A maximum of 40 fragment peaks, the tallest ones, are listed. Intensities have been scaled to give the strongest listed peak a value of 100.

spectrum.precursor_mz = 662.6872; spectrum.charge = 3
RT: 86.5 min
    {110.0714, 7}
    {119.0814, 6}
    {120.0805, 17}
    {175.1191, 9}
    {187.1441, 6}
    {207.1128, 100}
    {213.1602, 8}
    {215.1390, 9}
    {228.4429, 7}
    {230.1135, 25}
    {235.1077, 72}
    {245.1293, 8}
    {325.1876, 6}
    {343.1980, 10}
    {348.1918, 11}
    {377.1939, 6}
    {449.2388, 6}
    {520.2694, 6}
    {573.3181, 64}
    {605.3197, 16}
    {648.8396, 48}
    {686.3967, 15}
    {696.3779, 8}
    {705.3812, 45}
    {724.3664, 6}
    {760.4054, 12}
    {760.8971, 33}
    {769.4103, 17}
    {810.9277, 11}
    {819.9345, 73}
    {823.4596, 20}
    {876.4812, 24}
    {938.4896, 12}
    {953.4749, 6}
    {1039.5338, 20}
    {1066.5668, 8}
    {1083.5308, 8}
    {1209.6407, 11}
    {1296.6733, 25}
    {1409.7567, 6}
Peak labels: 175.1191 -> y1 +R; 377.1939 -> y3 +AM; 573.3181 -> y5 +PV; 686.3967 -> y6 +L; 823.4596 -> y7 +H; 938.4896 -> y8 +D; 1039.5338 -> y9 +T; 520.2694 -> y9 2+; 1209.6407 -> y11 +GL; 605.3197 -> y11 2+; 1296.6733 -> y12 +S; 648.8396 -> y12 2+; 1409.7567 -> y13 +L; 705.3812 -> y13 2+; 769.4103 -> y14 2+ +Q; 819.9345 -> y15 2+ +T; 876.4812 -> y16 2+ +I; 235.1077 -> b2 +SF; 348.1918 -> b3 +I; 449.2388 -> b4 +T; 696.3779 -> y13-H2O 2+; 760.4054 -> y14-H2O 2+; 760.8971 -> y14-NH3 2+; 810.9277 -> y15-H2O 2+; 207.1128 -> a2; 187.1441 -> int. IT-CO; 215.1390 -> int. IT; 230.1135 -> int. TQ; 325.1876 -> int. ITQ-H2O; 343.1980 -> int. ITQ; 110.0714 -> imm(H); 120.0805 -> imm(F)
Peptide call: SFITQLSGLTDHLPVAMR
Assignment confidence: 99%
Modified residues: none | Formula: C88H144N24O26S | Bond coverage: 13 of 17 | Source protein: Sphingomyelin phosphodiesterase 3 (Smpd3, O35049) | Taxon: Rattus norvegicus | Neutral mass: 1985.040 Da | Cleavage: one end was not made by the enzyme | Residues whose order the peaks leave open: S1-F2, G8-L9, P14-V15, A16-M17

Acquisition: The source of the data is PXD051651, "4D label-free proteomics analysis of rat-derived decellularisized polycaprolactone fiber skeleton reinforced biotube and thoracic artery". Organism: Rattus norvegicus. Conditions of this sample: material: decellularized polycaprolactone fiber reinforced biotube. The protein sample was treated with trypsin for digestion. Instrument and fragmentation method: Orbitrap Fusion, HCD.